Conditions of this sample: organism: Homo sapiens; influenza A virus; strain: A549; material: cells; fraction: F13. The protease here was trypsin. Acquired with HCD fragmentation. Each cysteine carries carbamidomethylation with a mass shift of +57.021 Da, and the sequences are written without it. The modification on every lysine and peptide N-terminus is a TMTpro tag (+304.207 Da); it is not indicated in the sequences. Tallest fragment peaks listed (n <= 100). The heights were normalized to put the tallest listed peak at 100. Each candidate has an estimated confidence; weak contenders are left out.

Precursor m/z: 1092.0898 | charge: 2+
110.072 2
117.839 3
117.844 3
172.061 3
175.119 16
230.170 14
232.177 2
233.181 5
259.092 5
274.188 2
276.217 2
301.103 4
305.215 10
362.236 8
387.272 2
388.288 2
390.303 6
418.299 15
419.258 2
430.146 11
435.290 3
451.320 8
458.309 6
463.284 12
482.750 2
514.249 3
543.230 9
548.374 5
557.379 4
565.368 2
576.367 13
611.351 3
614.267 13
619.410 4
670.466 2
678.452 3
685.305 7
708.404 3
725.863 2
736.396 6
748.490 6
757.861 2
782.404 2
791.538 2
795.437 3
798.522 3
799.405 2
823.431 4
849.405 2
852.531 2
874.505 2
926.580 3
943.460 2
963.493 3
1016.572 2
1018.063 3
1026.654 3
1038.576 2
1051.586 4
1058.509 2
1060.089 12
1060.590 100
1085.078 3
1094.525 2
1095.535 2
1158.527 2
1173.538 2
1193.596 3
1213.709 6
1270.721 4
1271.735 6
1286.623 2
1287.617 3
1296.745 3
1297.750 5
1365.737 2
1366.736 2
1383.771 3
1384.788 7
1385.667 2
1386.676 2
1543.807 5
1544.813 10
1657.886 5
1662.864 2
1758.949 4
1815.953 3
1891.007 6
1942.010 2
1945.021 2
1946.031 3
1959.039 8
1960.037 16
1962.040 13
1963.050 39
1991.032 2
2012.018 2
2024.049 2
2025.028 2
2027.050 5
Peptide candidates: {"GTLCSM[+15.9949]GMVQQLVALVR": "98%"}
Modifications: oxidation on M6 | Calculated monoisotopic mass: 2182.1597 Da | Matched intensity: 26% | Backbone bonds with an ion: 15 of 16 | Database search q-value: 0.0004 | Protein: Hsp70-binding protein 1 (HSPBP1, Q9NZL4) | Position in protein: 266-282
Marked peaks: 175.119 [y_1] | 274.188 [y_2] | 305.215 [intact tag] | 362.236 [b_1] | 387.272 [y_3] | 435.290 [a_2] | 458.309 [y_4] | 463.284 [b_2] | 548.374 [a_3] | 557.379 [y_5] | 576.367 [b_3] | 670.466 [y_6] | 708.404 [a_4] | 736.396 [b_4] | 795.437 [a_5] | 798.522 [y_7] | 823.431 [b_5] | 926.580 [y_8] | 963.493 [b_7-CH4SO] | 1060.089 [precursor-CH4SO²⁺] | 1094.525 [b_8-CH4SO] | 1095.535 [b_8-CH4SO+i] | 1158.527 [b_8] | 1193.596 [b_9-CH4SO] | 1213.709 [y_11] | 1296.745 [y_12-CH4SO] | 1383.771 [y_13-CH4SO] | 1385.667 [b_10] | 1386.676 [b_10+i] | 1543.807 [y_14-CH4SO] | 1991.032 [b_16-H2O]